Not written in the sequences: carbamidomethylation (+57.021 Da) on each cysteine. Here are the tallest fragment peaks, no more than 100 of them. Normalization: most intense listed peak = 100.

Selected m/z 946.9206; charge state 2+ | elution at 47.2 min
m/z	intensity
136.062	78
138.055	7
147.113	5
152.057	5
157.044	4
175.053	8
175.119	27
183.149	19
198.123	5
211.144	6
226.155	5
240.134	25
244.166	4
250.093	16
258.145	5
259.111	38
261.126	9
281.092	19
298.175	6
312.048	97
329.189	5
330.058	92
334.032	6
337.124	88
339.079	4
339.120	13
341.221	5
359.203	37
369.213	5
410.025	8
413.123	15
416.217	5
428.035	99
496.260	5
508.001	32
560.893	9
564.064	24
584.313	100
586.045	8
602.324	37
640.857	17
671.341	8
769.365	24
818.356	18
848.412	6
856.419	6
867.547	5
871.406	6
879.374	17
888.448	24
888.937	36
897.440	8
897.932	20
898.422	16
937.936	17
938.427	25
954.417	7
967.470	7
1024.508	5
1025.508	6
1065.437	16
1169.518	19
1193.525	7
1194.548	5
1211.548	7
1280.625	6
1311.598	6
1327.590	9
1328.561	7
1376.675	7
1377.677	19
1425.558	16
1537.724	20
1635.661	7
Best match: EKPLSASDGEGGT[Phospho]PQPSR
Est. probability: 0.90
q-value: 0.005
Assigned peaks:
mz,ion
175.12,y_1
240.13,b_2-18
258.15,b_2
298.18,int PLS
359.20,y_3
369.21,int PLSA
584.31,y_5
769.37,y_16-98(2+)
818.36,y_16(2+)
879.37,y_8
897.93,prec-98(2+)
967.47,y_10-98
1065.44,y_10
1169.52,y_12-98
1211.55,b_13-98
1327.59,y_14-98
1425.56,y_14
1537.72,y_16-98

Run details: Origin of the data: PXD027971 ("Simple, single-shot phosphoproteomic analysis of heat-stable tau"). The study covers Macaca mulatta and Rattus norvegicus. Sample conditions: material: dorsolateral prefrontal cortex; time: 25.3 years of age; age group: aged; extract: heat-stable fraction, TiO2 phosphopeptide enrichment. Digestion was done with trypsin. The mass spectrometer used for acquisition was Q Exactive.